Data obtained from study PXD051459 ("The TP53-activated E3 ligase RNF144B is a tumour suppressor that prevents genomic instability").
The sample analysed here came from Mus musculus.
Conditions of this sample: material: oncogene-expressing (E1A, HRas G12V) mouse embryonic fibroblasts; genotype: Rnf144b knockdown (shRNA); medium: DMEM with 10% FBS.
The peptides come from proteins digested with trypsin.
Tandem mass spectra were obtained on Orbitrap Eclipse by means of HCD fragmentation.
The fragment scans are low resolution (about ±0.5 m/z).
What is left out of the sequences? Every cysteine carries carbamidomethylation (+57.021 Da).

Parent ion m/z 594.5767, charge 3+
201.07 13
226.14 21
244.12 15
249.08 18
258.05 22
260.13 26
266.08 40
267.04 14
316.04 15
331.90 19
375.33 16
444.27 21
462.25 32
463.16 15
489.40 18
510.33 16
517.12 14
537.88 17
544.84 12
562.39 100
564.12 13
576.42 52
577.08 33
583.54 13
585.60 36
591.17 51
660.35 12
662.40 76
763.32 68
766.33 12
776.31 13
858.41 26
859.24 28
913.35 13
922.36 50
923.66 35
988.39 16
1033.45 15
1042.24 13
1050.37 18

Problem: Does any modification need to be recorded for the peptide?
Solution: No reportable modification.

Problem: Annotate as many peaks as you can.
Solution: 462.25 -> y4 | 591.17 -> y5 | 662.40 -> y6 | 331.90 -> y6^2 | 763.32 -> y7 | 260.13 -> b2 | 576.42 -> b5 | 776.31 -> b7 | 510.33 -> b9^2 | 444.27 -> y4-H2O

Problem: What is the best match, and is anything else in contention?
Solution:
1) MQNDSAENETAEGEEK [secure]

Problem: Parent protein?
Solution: Caldesmon 1 (Cald1, E9QA15), residues 137 to 152.

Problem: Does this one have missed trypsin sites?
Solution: No missed sites.